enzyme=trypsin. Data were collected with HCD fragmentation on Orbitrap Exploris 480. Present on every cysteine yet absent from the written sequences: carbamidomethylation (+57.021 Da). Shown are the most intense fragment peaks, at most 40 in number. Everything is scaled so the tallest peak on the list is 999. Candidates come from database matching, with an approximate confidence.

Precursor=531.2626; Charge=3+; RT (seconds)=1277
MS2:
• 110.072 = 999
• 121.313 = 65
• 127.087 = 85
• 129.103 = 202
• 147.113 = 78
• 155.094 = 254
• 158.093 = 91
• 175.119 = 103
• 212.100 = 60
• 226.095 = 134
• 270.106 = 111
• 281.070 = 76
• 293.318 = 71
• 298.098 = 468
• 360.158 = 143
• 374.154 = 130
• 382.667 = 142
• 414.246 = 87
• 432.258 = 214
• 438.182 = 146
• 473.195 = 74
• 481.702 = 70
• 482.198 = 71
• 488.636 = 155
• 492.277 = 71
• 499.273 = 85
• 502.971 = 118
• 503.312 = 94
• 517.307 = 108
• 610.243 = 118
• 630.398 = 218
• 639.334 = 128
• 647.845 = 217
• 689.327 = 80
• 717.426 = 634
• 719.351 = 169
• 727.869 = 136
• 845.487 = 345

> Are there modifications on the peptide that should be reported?
No.

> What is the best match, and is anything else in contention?
1. HCPNTHQSVVAVSR	90%

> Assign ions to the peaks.
* 110.072 = H immonium
* 717.426 = y7
* 298.098 = b2
* 845.487 = y8
* 630.398 = y6
* 647.845 = y12++
* 432.258 = y4
* 719.351 = y13-NH3++
* 438.182 = b7++
* 727.869 = y13++
* 374.154 = b6++
* 639.334 = y12-NH3++
* 610.243 = b5
* 270.106 = a2
* 175.119 = y1
* 158.093 = y1-NH3
* 414.246 = y4-H2O
* 481.702 = b8++